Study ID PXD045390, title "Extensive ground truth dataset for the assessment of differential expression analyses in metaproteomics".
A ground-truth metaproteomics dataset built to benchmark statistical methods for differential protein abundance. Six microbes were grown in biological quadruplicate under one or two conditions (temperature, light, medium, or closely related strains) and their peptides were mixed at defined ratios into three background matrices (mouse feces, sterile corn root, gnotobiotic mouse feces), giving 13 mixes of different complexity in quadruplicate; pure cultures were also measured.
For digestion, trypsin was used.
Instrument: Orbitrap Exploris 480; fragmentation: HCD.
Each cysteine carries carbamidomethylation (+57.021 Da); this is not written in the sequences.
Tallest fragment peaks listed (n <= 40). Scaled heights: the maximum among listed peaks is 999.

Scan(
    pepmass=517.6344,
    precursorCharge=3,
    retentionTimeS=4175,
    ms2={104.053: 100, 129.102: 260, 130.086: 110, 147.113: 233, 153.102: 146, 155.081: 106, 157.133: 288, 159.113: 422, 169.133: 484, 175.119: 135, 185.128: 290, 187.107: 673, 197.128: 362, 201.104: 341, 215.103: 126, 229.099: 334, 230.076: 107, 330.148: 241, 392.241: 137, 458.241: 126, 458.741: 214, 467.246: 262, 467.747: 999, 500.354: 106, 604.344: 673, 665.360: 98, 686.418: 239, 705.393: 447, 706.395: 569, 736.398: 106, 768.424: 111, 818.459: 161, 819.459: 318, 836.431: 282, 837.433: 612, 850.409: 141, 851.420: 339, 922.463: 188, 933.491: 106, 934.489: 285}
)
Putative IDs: {"SVEKPVAGPGELLVR": "good"}
Formula: C69H119N19O21
Monoisotopic mass: 1549.8828 Da
Precursor error: -0.9 ppm
Intensity explained: 16%
Backbone bonds with an ion: 5 of 14
Interpreted peaks: [(159.113, "a2"), (175.119, "y1"), (187.107, "b2"), (392.241, "y7++"), (500.354, "y4"), (686.418, "y6"), (768.424, "b8")]